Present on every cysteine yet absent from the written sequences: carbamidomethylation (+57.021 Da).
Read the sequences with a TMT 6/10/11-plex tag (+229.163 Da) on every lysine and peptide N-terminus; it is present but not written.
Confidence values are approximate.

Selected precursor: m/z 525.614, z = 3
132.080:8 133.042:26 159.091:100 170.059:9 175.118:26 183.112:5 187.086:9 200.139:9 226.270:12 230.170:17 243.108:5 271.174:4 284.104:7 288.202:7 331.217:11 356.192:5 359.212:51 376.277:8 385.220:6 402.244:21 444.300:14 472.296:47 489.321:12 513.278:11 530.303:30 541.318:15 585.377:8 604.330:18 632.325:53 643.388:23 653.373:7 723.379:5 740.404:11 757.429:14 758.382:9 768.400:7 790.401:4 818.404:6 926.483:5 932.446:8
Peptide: EICWNLQNIR, almost certain
Mods: only the fixed ones
Elemental formula: C66[13C]4H112N19[15N]O19S
Explained intensity: 79%
Cleavages seen: 9 of 9
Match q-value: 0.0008
From protein: Serrate RNA effector molecule homolog (SRRT, Q9BXP5)
Measured neutral mass: 1573.820 Da
Order taken from the database: none
Fragment ions: 175.118 (y1), 288.202 (y2), 402.244 (y3), 530.303 (y4), 643.388 (y5), 757.429 (y6), 359.212 (b1), 472.296 (b2), 632.325 (b3), 818.404 (b4), 932.446 (b5), 271.174 (y2-NH3), 385.220 (y3-NH3), 513.278 (y4-NH3), 740.404 (y6-NH3), 926.483 (y7-NH3), 331.217 (a1), 444.300 (a2), 604.330 (a3), 243.108 (int. QN), 356.192 (int. NLQ), 133.042 (imm C(cam)), 159.091 (imm W), 230.170 (cleaved tag)

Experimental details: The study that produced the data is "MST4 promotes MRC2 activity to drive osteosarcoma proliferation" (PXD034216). organism=Homo sapiens. Recorded for this sample: strain: SaOS-2; material: osteosarcoma cells; tmt mix: MST4 overexpression and empty vector control, three replicates each. Digestion: trypsin. Fragmentation: HCD; instrument: Orbitrap Fusion.